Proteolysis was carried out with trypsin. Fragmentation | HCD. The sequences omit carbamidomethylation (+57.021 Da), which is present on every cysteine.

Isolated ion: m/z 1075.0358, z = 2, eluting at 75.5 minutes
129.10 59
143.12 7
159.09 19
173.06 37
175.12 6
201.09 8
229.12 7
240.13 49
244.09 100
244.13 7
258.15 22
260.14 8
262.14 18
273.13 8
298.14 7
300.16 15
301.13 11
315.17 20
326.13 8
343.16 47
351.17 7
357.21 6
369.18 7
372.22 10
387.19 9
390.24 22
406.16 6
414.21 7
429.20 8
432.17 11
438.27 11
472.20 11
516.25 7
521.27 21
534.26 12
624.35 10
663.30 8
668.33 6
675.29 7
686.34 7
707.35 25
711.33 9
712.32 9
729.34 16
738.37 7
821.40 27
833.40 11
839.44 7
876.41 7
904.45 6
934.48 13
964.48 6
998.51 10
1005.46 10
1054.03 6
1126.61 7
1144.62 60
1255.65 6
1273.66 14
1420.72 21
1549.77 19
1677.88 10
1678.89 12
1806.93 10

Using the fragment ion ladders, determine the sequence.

The precursor ion at m/z 1075.0358 carries charge 2+, so its neutral mass is 2148.057 Da.

Beginning at water plus a proton (19.018), read the y ions from the C-terminus:
y2 262.14: +243.12 = a gap consistent with D + K, or R + S
y3 390.24: +128.10 = K
y4 521.27: +131.03 = M
y5 707.35: +186.08 = W
y6 821.40: +114.05 = N
y7 934.48: +113.08 = L/I
y9 1144.62: +210.14 = a gap consistent with L/I + P
y10 1273.66: +129.04 = E
y11 1420.72: +147.06 = F
y12 1549.77: +129.05 = E
y13 1677.88: +128.11 = K
Difference between MH+ and the last y ion: 471.18 = a gap, left open

b series read N-terminus first; origin at a proton (1.007):
b(n) 173.06: +172.05 = a gap consistent with D + G
b(n) 244.09: +71.03 = A
b(n) 343.16: +99.07 = V
b(n) 472.20: +129.04 = E
b(n) 729.34: +257.14 = a gap consistent with E + K, or R + T
b(n) 876.41: +147.07 = F
b(n) 1005.46: +129.05 = E

Together the steps give (172.05 Da)AVEKEFE(210.14 Da)LNWMK(243.12 Da), with each open stretch written as its mass. L = Leu or Ile.

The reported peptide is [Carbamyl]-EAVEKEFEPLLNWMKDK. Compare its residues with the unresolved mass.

[Carbamyl]-E weighs 172.048, for the gap of 172.05.
PL weighs 210.137, for the gap of 210.14.
DK weighs 243.122, for the gap of 243.12.
The whole peptide comes to 2148.056 Da, against 2148.057 measured.

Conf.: 0.99
Fragment assignments:
129.10	y1-18
159.09	immonium W
173.06	b1
229.12	int. VE
240.13	int. EK-18
244.09	b2
244.13	y2-18
258.15	int. EK
260.14	int. MK
262.14	y2
273.13	int. NW-28
300.16	int. AVE
301.13	int. NW
315.17	a3
343.16	b3
357.21	int. VEK
369.18	int. EKE-18
372.22	y3-18
387.19	int. EKE
390.24	y3
406.16	int. EFE
414.21	int. LNW
432.17	int. NWM
438.27	int. PLLN
472.20	b4
521.27	y4
534.26	int. EKEF
624.35	int. PLLNW
707.35	y5
711.33	b6-18
712.32	b6-17
729.34	b6
821.40	y6
839.44	y13(2+)
876.41	b7
934.48	y7
1005.46	b8
1126.61	y9-18
1144.62	y9
1255.65	y10-18
1273.66	y10
1420.72	y11
1549.77	y12
1677.88	y13
1678.89	y13 isotope